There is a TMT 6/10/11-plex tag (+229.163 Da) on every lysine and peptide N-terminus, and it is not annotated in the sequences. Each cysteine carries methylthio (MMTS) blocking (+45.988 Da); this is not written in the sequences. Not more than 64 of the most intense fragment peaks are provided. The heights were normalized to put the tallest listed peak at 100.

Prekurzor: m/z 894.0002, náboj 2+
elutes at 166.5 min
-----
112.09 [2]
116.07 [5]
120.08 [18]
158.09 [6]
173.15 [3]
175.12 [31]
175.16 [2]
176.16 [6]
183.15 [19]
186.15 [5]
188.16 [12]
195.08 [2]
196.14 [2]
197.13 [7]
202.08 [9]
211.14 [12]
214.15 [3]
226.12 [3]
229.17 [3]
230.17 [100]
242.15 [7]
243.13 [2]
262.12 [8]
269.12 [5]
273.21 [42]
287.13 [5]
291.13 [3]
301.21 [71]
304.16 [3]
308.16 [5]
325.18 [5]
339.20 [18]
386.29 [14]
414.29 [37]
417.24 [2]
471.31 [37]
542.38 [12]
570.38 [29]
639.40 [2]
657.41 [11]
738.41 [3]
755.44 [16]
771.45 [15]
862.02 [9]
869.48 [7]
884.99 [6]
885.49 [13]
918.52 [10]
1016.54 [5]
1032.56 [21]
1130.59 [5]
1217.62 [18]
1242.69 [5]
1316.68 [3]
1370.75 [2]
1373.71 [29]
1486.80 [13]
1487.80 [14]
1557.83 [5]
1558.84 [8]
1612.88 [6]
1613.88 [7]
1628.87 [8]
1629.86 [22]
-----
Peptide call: AIGVSNFNPLQIER [very strong, 99%]
Modified residues: only the fixed ones
Chemical formula: C77[13C]4H132N21[15N]O23
Bond coverage: 12 of 13
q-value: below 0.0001
Peak assignments:
| m/z | ion |
|---|---|
| 112.09 | imm(R-NH3) |
| 120.08 | imm(F) |
| 158.09 | y1-NH3+ |
| 175.12 | y1+ |
| 183.15 | internal PL-CO |
| 202.08 | internal SN |
| 211.14 | internal PL |
| 214.15 | internal LQ-CO |
| 230.17 | intact tag |
| 242.15 | internal LQ |
| 243.13 | internal IE |
| 262.12 | internal NF |
| 273.21 | a1+ |
| 287.13 | y2-NH3+ |
| 301.21 | b1+ |
| 304.16 | y2+ |
| 325.18 | internal NPL |
| 339.20 | internal PLQ |
| 386.29 | a2+ |
| 414.29 | b2+ |
| 417.24 | y3+ |
| 471.31 | b3+ |
| 542.38 | a4+ |
| 570.38 | b4+ |
| 639.40 | b5-H2O+ |
| 657.41 | b5+ |
| 738.41 | y6-NH3+ |
| 755.44 | y6+ |
| 771.45 | b6+ |
| 869.48 | y7+ |
| 884.99 | prec-H2O++ |
| 885.49 | prec-NH3++ |
| 918.52 | b7+ |
| 1016.54 | y8+ |
| 1032.56 | b8+ |
| 1130.59 | y9+ |
| 1217.62 | y10+ |
| 1242.69 | b10+ |
| 1316.68 | y11+ |
| 1370.75 | b11+ |
| 1373.71 | y12+ |
| 1486.80 | y13+ |
| 1487.80 | y13+ isotope |
| 1612.88 | b13+ |
| 1613.88 | b13+ isotope |

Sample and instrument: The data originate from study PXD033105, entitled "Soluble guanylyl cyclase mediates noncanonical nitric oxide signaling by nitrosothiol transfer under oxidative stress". Species listed for the study: Mus musculus and Rattus norvegicus. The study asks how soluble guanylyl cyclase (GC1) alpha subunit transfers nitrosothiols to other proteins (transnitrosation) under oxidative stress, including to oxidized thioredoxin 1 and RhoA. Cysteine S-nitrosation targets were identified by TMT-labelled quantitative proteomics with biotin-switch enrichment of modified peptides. Enzymatic digestion was performed using trypsin. Instrument used: Q Exactive HF.